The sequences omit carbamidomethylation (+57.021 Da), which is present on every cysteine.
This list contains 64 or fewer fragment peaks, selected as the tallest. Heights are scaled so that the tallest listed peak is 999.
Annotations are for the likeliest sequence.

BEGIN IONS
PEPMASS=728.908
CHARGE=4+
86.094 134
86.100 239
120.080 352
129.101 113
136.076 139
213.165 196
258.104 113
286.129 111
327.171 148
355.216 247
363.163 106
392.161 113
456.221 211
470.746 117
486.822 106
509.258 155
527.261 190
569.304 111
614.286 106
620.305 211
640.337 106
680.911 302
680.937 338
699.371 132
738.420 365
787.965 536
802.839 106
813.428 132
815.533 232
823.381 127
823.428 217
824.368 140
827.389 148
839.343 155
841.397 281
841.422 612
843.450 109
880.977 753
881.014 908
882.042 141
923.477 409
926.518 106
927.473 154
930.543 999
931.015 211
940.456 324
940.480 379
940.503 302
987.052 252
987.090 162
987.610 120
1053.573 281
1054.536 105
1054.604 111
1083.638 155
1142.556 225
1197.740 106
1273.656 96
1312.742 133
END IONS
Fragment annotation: imm(L/I) at 86.094 | imm(F) at 120.080 | b6 at 569.304 | b7 at 640.337 | y11^2 at 680.911 | y12^2 at 738.420 | y13^2 at 787.965 | y7 at 815.533 | b9-H2O at 823.381 | b9-NH3 at 824.368 | b9 at 841.397 | y15^2 at 880.977 | y16^2 at 930.543 | b10 at 940.480 | y17^2 at 987.052 | b11 at 1053.573 | y9-NH3 at 1083.638
Best match: IPTGAEASNVLVGEVDFLERPIIAFVR
Estimated probability: 0.90
Modified residues: none | Formula: C133H214N34O39 | Cleavages seen: 10 of 26 | Source protein: Sodium bicarbonate cotransporter 3 (SLC4A7, Q9Y6M7) | Position in protein: 422-448

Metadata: Material from Homo sapiens was analysed. Protein cleavage by trypsin. Instrument: TripleTOF 5600.